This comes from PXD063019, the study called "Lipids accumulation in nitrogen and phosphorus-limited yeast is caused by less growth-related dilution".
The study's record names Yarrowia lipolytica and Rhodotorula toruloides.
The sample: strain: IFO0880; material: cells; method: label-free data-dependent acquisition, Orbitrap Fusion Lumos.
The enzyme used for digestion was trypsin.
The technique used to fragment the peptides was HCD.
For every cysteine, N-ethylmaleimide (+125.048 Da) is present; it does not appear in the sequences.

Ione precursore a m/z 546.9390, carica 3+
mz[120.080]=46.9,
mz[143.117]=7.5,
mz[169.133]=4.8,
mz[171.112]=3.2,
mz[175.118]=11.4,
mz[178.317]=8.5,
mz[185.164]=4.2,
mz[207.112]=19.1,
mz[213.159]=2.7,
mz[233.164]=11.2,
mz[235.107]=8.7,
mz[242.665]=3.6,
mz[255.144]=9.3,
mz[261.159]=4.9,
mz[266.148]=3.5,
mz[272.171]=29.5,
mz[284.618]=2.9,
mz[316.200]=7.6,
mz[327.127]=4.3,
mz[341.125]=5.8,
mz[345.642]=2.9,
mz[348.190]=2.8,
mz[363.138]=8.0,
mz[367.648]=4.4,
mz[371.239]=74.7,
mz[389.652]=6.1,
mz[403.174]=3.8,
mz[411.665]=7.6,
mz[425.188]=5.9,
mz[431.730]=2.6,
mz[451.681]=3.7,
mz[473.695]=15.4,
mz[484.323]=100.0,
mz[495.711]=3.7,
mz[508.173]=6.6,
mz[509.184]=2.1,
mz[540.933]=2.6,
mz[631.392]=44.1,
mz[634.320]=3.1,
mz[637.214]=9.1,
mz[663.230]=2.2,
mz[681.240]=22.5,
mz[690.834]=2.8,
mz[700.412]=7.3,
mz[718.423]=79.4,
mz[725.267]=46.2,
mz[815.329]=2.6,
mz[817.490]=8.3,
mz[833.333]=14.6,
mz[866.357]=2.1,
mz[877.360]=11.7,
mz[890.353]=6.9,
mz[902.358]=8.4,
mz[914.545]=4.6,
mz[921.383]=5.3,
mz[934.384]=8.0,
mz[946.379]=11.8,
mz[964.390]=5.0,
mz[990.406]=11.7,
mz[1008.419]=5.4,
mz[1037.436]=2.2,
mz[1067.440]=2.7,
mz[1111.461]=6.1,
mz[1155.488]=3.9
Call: AVGTTIEPVSFIVPR, carrying an iron(III) ion in place of three protons (+52.911 Da) at an undetermined site
Conf.: 90%
Ions assigned: y1 (175.118), y2 (272.171), y3 (371.239), y4 (484.323), y4(2+) (242.665), y5 (631.392), y5(2+) (316.200), y6 (718.423), y7 (817.490), y8 (914.545), b2 (171.112), b7 (725.267), b9 (921.383), b10 (1008.419), b11 (1155.488), y2-NH3 (255.144), y6-H2O (700.412), b10-H2O (990.406), a2 (143.117), precursor-H2O(3+) (540.933), internal IV-CO (185.164), internal SF-CO (207.112), internal IV (213.159), internal FI-CO (233.164), internal SF (235.107), internal FI (261.159), internal SFI (348.190), Imm-F (120.080)